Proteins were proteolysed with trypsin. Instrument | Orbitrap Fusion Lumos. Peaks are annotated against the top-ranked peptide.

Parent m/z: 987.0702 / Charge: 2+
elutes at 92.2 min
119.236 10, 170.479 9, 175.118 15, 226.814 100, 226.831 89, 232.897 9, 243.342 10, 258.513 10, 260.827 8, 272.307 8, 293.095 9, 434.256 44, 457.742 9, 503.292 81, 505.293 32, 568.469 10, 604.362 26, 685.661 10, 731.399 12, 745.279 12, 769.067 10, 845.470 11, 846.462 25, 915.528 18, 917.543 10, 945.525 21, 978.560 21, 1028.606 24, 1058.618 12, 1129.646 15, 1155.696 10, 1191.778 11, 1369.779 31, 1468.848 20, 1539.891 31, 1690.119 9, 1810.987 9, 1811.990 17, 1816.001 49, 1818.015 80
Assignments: y5 503.292 | b1 434.256 | b2 505.293 | y13 1369.779 | y15 1539.891 | b3 604.362 | b5 846.462 | y10 1028.606 | precursor-NH3 2+ 978.560 | b6 945.525 | y14 1468.848 | y9 915.528 | b8 1129.646 | y1 175.118 | y7 731.399 | b7 1058.618
Proposed peptide: (tmtpro)-EAVNQVIALLDSGALR (near certain)
Modifications: a TMTpro tag on the N-terminus; Formula: C80[13C]7H150N22[15N]2O27; Mass error: -1.0 ppm; Share of listed intensity explained: 45%; Backbone bonds with an ion: 10 of 15; Measured neutral mass: 1972.126 Da; Residues whose order the peaks leave open: N4-Q5, L10-D11, S12-L15